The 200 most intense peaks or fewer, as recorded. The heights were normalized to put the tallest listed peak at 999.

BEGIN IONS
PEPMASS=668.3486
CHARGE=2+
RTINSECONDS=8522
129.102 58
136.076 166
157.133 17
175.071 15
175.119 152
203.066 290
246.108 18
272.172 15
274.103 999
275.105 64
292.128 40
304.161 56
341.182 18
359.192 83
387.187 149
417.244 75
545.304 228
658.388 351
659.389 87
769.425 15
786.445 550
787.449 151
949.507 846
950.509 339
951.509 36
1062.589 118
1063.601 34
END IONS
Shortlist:
  SDALYQIQLER (40%)
  SDALYQLQLER (40%)
  SDALYQIQIER (15%)
Observed mass: 1334.683 Da
Fragment annotation (best match): 136.076 (Y immonium); 175.071 (a2+); 175.119 (y1+); 203.066 (b2+); 246.108 (a3+); 274.103 (b3+); 275.105 (b3+ iso1); 292.128 (int YQ); 304.161 (y2+); 359.192 (a4+); 387.187 (b4+); 417.244 (y3+); 545.304 (y4+); 658.388 (y5+); 659.389 (y5+ iso1); 769.425 (y6-NH3+); 786.445 (y6+); 787.449 (y6+ iso1); 949.507 (y7+); 950.509 (y7+ iso1); 951.509 (y7+ iso2); 1062.589 (y8+); 1063.601 (y8+ iso1)

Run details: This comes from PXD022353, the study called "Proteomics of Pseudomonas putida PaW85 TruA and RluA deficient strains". Species sampled: Pseudomonas putida KT2440. Recorded for this sample: strain: PaW85 (KT2440 isogenic); material: whole cells; genotype: truA deletion; medium: M9 glucose + casamino acids; time: mid-log phase. The proteins were cleaved with trypsin. Instrument used: LTQ Orbitrap XL.